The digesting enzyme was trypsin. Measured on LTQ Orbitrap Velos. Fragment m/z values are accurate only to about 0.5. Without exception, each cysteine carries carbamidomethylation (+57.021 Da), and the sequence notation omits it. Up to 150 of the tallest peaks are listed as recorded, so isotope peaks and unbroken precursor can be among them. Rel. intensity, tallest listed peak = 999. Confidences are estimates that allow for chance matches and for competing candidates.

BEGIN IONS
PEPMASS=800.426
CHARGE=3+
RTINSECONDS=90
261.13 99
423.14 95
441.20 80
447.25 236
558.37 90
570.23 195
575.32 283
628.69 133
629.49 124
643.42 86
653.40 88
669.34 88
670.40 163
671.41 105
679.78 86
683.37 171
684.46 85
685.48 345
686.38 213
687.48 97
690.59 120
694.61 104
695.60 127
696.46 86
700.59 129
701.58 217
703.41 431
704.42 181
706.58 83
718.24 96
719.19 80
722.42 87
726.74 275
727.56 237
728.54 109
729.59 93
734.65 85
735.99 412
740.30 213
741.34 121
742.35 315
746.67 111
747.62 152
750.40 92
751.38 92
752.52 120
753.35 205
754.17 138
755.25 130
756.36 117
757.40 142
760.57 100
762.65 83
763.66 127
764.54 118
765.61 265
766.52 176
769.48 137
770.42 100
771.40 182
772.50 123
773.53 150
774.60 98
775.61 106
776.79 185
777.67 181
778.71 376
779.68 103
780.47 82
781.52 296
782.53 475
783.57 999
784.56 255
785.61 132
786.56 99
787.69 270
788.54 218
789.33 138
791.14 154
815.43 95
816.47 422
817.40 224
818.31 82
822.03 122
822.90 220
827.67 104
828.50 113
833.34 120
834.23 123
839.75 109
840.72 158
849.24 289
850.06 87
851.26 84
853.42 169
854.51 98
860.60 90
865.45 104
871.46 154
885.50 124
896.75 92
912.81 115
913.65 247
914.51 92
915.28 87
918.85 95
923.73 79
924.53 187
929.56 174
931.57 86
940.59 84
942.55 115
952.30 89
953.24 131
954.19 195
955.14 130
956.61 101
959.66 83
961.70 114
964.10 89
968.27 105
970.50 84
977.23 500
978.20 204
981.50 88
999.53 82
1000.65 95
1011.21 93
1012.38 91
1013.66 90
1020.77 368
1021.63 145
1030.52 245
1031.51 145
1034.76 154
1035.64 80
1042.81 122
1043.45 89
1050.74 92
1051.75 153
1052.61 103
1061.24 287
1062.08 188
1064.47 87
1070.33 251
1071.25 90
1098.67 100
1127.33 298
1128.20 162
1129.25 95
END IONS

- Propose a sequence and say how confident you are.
  ALM(+15.99)GFVHLAQGDITILQQSVNK (prob. 99%)

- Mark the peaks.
  783.57  b15-H2O++
977.23  b18++
703.41  y6+
816.47  y7+
735.99  b14++
1020.77  b19++
685.48  b13++
1127.33  b21++
575.32  y5+
1030.52  y9+
447.25  y4+
817.40  y7+ iso1
704.42  y6+ iso1
929.56  y8+
1034.76  y19++
1031.51  y9+ iso1
885.50  b8+
956.61  b9+
261.13  y2+
722.42  y13++
923.73  y17-H2O++

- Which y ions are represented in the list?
  y2, y4, y5, y6, y7, y8, y9, y13 and y19.

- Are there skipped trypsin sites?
  Missed cleavages: none.

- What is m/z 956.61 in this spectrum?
  The annotation at m/z 956.61 is b9+, which stands for the first 9 residues (ALMGFVHLA), charge 1+.